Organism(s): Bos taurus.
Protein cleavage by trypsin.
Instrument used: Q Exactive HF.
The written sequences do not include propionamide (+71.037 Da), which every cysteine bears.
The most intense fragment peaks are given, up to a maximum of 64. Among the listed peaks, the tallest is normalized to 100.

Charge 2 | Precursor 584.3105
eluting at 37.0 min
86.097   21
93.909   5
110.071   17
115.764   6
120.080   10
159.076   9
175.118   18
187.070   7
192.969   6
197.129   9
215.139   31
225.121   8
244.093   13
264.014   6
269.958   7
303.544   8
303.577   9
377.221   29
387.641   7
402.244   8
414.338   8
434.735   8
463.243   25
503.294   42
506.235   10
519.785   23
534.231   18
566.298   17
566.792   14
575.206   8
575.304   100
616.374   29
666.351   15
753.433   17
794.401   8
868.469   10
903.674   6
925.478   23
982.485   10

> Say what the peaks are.
- 575.304: precursor-H2O++
- 503.294: y4
- 215.139: a2
- 616.374: y5
- 377.221: y6++
- 463.243: y8++
- 925.478: y8
- 519.785: y9++
- 86.097: Imm-L/I
- 534.231: b5-H2O
- 175.118: y1
- 753.433: y6
- 110.071: Imm-H
- 868.469: y7
- 402.244: y3
- 225.121: b2-H2O
- 434.735: y7++

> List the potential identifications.
ELGDHITNLR
Reliability: almost certain